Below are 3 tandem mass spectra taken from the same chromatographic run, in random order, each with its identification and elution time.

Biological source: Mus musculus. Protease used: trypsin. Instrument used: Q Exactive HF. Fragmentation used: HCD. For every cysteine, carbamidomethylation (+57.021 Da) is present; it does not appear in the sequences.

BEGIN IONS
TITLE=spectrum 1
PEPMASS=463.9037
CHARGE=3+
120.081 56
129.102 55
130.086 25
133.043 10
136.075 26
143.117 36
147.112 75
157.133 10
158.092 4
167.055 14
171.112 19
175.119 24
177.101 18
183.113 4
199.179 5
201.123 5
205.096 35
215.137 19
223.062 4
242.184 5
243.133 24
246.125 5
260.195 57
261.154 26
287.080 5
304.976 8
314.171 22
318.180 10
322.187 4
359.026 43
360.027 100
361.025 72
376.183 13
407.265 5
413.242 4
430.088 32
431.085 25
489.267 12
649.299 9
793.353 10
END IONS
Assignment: AVLEALGSCLN[Deamidated]NK (85%) / AVLEALGSCLNN[Deamidated]K (15%)
Fragment matches (top candidate):
ion	m/z
y1+	147.112
y2+	261.154
y3+	376.183
y4+	489.267
y5+	649.299
y7+	793.353
b2+	171.112
b4+	413.242
y1-H2O+	129.102
y1-NH3+	130.086
a2+	143.117
LEA internal	314.171
imm C(cam)	133.043
Retention time: 60.2 min

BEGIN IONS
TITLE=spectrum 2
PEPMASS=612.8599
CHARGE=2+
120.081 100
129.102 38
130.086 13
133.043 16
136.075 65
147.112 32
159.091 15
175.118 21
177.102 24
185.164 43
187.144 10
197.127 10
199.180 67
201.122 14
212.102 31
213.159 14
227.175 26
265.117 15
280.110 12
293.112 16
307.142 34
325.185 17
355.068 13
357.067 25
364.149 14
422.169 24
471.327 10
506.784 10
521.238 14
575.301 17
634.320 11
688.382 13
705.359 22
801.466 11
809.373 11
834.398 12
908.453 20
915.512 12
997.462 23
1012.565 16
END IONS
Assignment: IVPNILLEQ[Deamidated]GK (95%)
Fragment matches:
ion	m/z
y1+	147.112
y5+	575.301
y6+	688.382
y7+	801.466
y8+	915.512
y9+	1012.565
y9++	506.784
b2+	213.159
y1-H2O+	129.102
y1-NH3+	130.086
a2+	185.164
Retention time: 63.4 min

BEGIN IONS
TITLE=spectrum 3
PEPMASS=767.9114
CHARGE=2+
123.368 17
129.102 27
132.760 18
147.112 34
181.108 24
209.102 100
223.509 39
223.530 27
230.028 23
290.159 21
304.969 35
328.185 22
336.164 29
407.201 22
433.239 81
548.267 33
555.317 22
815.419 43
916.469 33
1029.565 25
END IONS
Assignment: TPHAVLTPVAN[Deamidated]SQAK (98%)
Fragment matches:
ion	m/z
y1+	147.112
y4+	433.239
y5+	548.267
y8+	815.419
y9+	916.469
y10+	1029.565
b3+	336.164
b4+	407.201
y1-H2O+	129.102
HA-CO internal	181.108
HA internal	209.102
Retention time: 29.7 min